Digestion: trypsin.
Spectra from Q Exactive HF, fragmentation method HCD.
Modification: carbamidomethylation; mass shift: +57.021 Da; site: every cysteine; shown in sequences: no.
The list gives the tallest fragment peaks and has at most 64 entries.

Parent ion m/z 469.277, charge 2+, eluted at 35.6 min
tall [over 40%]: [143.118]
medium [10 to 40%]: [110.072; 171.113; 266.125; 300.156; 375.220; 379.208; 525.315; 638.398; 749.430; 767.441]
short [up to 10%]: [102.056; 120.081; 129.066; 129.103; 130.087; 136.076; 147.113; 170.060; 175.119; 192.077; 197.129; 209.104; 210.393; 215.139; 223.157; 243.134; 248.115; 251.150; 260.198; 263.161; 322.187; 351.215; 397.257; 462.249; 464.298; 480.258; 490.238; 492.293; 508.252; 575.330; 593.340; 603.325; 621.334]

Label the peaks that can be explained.
mz,ion
102.056,E immonium
110.072,H immonium
129.066,internal-GA
129.103,y1-H2O
130.087,y1-NH3
143.118,a2
147.113,y1
171.113,b2
209.104,internal-AH
215.139,internal-IE-CO
223.157,internal-HI-CO
243.134,internal-IE
251.150,internal-HI
260.198,y2
263.161,y5 2+
266.125,internal-GAH
300.156,b3
322.187,internal-AHI
375.220,y7-H2O 2+
379.208,internal-IGAH
397.257,y3
525.315,y5
638.398,y6
749.430,y7-H2O
767.441,y7

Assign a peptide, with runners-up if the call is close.
GIEIGAHIK (prob. 99%)